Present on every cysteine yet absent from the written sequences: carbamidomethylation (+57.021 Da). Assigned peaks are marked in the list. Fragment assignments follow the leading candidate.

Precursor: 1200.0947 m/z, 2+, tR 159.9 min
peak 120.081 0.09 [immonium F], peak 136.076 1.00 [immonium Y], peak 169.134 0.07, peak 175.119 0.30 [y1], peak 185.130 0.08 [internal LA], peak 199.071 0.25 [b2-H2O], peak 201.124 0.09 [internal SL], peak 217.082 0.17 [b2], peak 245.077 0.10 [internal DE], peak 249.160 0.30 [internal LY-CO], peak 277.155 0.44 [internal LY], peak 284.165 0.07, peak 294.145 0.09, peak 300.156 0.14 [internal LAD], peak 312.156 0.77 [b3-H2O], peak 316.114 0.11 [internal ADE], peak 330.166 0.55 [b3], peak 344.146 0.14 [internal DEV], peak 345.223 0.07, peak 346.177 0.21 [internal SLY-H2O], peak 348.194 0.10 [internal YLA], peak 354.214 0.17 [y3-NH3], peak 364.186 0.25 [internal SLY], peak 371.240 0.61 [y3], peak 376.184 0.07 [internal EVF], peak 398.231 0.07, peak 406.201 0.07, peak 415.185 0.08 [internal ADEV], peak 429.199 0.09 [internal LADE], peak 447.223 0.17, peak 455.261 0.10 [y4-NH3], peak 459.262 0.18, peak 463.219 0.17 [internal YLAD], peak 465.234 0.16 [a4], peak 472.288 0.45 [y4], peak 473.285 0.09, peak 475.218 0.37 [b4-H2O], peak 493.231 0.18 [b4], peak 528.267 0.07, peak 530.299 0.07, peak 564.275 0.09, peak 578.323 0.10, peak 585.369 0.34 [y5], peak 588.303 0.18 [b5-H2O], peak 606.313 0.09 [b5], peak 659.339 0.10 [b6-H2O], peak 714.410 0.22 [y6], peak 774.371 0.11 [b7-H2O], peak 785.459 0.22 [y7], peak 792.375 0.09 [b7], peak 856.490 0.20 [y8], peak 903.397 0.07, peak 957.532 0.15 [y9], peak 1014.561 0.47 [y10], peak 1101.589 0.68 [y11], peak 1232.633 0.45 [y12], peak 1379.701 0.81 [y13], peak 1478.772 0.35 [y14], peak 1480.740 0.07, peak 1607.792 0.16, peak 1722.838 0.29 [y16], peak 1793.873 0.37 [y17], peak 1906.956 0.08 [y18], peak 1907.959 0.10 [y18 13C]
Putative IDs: {"ESLYLADEVFMSGTAAEITPVR": "99%"}
Mods: none | Monoisotopic mass: 2398.1726 Da | Protein match: Branched-chain-amino-acid aminotransferase (ilvE, B4F1U2) | Residues: 244-265 | Order taken from the database: E1-S2, P20-V21

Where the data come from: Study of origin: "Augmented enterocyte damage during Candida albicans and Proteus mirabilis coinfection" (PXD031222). Species listed for the study: Candida albicans and Proteus mirabilis HI4320. Peptides were generated by digestion with trypsin. These spectra were measured on Q Exactive HF.